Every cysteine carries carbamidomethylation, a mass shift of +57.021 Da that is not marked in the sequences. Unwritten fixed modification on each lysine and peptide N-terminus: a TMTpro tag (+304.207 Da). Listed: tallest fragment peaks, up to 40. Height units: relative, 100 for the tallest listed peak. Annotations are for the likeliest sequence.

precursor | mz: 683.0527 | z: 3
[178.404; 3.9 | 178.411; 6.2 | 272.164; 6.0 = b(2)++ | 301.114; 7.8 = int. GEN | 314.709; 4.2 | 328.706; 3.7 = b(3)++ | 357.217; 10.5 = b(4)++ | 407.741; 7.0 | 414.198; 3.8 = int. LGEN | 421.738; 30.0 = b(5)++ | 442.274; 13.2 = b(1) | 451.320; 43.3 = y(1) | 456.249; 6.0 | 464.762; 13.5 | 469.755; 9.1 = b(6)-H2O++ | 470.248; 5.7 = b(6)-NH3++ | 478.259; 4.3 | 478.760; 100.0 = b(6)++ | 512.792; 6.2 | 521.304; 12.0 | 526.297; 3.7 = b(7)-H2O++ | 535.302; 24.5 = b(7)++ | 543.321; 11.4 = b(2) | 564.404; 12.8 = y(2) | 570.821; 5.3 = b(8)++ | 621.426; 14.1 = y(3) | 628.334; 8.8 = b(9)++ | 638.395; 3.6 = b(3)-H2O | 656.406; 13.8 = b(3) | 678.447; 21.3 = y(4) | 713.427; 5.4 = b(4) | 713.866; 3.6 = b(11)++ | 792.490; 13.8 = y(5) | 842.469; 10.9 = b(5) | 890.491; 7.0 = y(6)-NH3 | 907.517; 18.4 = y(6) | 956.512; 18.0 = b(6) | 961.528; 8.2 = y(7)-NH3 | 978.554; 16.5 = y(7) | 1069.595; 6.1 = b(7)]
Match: HTLGENIADNGGLK
Assignment confidence: 0.99
PTMs: only the fixed ones
Formula: C76[13C]14H149N21[15N]4O28
Calculated monoisotopic mass: 2046.1355 Da
Mass error: +0.4 ppm
Explained intensity: 88%
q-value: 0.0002
Protein: Endothelin-converting enzyme 1 (ECE1, P42892)
Neutral mass: 2046.136 Da

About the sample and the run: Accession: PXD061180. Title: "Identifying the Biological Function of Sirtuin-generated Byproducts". The sample material stems from Homo sapiens. Experimental condition: strain: HCT116; material: cell lysate; extract: soluble fraction after 48-58 °C heat gradient; multiplexed treatments: water control, O-acetyl-ADP-ribose, ADP-ribose, nicotinamide, NAD, AMP (1 mM each). Digestion protease: trypsin. Fragmentation: HCD; instrument: Orbitrap Fusion Lumos.